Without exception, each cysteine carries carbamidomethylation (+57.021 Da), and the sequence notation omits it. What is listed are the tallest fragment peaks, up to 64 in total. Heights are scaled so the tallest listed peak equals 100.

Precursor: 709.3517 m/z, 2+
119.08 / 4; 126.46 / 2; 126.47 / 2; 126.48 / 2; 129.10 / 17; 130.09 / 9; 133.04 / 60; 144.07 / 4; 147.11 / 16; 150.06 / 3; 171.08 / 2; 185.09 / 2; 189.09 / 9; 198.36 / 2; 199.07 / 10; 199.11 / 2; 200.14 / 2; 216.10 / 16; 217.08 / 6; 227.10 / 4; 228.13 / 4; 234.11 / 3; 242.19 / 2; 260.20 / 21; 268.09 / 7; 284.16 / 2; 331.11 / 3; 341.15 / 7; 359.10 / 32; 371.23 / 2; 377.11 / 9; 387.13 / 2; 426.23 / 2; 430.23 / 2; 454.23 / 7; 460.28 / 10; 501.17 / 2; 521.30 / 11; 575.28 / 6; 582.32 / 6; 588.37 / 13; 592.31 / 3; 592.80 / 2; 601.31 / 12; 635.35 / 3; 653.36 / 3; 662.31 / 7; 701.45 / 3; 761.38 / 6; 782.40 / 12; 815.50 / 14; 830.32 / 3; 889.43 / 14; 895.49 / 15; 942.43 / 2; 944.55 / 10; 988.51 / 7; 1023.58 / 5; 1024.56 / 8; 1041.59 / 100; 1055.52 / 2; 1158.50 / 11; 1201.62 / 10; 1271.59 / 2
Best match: DTCPENLKAELK
Confidence: firm, 99%
Molecular formula: C59H100N16O22S
Calculated monoisotopic mass: 1416.6919 Da
Precursor error: -2.1 ppm
Backbone bonds with an ion: 9 of 11
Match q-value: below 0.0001
Protein's organism: Sordaria macrospora
Ion assignments: y9 = 1041.59, Imm-C(cam) = 133.04, b3-H2O = 359.10, y2 = 260.20, y1-H2O = 129.10, y1 = 147.11, y7 = 815.50, y5 = 588.37, y10^2 = 601.31, b10 = 1158.50, y9^2 = 521.30, b2-H2O = 199.07, y4 = 460.28, y10 = 1201.62, y8 = 944.55, y1-NH3 = 130.09, a2 = 189.09, b3 = 377.11, y9-NH3 = 1024.56, internal-PEN = 341.15, internal-PENL = 454.23, b2 = 217.08, internal-PENLK = 582.32, y9-H2O = 1023.58, internal-NL = 228.13, internal-PE = 227.10, y6 = 701.45, internal-PENLKA = 653.36, b7 = 830.32, y10-H2O^2 = 592.31, internal-CPE = 387.13, internal-KA = 200.14, internal-CPEN = 501.17, internal-PE-CO = 199.11, y2-H2O = 242.19, y10-NH3^2 = 592.80, b11 = 1271.59, y3-H2O = 371.23

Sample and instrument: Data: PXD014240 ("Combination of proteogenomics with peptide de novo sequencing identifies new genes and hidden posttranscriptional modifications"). The sample originates from Sordaria macrospora. Sample details: strain: R19027 (wild type); genotype: wild type; genome: PRJNA391581; material: mycelium; time: 7 days; medium: BMM liquid medium; method: trypsin digestion, pH 8. Peptides were generated by digestion with trypsin.